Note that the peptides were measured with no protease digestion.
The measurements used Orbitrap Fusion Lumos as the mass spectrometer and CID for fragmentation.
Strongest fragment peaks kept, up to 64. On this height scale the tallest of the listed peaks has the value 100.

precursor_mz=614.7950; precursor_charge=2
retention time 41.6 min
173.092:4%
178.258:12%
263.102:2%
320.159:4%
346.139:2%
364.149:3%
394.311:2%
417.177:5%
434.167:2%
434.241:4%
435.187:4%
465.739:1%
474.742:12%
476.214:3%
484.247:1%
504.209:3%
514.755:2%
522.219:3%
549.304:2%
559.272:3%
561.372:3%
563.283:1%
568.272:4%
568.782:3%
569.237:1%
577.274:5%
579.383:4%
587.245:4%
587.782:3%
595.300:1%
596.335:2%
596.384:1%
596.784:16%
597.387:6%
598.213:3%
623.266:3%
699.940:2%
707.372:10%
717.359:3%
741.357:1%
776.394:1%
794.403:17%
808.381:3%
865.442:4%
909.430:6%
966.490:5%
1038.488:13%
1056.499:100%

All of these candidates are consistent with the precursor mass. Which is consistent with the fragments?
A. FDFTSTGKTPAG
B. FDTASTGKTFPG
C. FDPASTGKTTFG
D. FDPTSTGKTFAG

It's B: FDTASTGKTFPG. For the b and y ions, the match counts are 3 for A, 16 for B, 3 for C and 3 for D.

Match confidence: high
Interpreted peaks: 173.092 [y2+], 320.159 [y3+], 549.304 [y5+], 707.372 [y7+], 794.403 [y8+], 865.442 [y9+], 966.490 [y10+], 263.102 [b2+], 364.149 [b3+], 435.187 [b4+], 522.219 [b5+], 623.266 [b6+], 808.381 [b8+], 909.430 [b9+], 1056.499 [b10+], 577.274 [b11++], 776.394 [y8-H2O+], 474.742 [y10-H2O++], 346.139 [b3-H2O+], 417.177 [b4-H2O+], 504.209 [b5-H2O+], 1038.488 [b10-H2O+], 568.272 [b11-H2O++], 434.241 [int(GKTF)]